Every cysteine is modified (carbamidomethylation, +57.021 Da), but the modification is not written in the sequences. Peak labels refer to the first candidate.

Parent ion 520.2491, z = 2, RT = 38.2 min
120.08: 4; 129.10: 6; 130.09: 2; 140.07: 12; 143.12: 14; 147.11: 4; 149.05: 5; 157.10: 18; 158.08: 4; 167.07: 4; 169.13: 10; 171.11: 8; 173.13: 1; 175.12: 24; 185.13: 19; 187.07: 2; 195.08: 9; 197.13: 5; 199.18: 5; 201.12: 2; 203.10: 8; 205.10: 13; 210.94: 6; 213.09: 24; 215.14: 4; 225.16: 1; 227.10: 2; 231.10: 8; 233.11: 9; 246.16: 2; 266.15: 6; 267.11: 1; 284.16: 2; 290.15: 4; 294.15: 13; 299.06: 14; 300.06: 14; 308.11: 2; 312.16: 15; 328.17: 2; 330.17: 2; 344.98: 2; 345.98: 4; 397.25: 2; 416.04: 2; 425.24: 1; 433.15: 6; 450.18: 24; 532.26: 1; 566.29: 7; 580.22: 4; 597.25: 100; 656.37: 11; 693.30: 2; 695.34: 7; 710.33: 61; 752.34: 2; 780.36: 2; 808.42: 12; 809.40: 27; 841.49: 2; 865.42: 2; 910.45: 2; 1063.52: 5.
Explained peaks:
175.12 → y1+ +R
290.15 → y2+ +D
450.18 → y3+ +C
597.25 → y4+ +F
710.33 → y5+ +I
809.40 → y6+ +V
910.45 → y7+ +T
231.10 → b2+ +ET
330.17 → b3+ +V
433.15 → y3-NH3+
580.22 → y4-NH3+
693.30 → y5-NH3+
213.09 → b2-H2O+
312.16 → b3-H2O+
425.24 → b4-H2O+
203.10 → a2+
173.13 → TV-CO internal
201.12 → TV internal
308.11 → FC internal
120.08 → immonium F
Leading candidate: ETVIFCDR (confidence 99%)
Modifications: only the fixed ones
Molecular formula: C44H70N12O15S
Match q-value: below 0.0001
Protein match: DNA-directed RNA polymerase subunit beta' (rpoC, Q57CP9)
Residues: 616-623
Protein's organism: Brucella abortus
Neutral mass: 1038.484 Da

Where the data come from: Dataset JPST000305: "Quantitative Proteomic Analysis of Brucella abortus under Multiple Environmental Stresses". The sample was obtained from Brucella abortus. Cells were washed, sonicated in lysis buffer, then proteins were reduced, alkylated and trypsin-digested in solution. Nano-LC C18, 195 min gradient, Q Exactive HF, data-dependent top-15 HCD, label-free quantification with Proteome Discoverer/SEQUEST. Recorded for this sample: strain: 104-M; material: cells. The protease used was trypsin.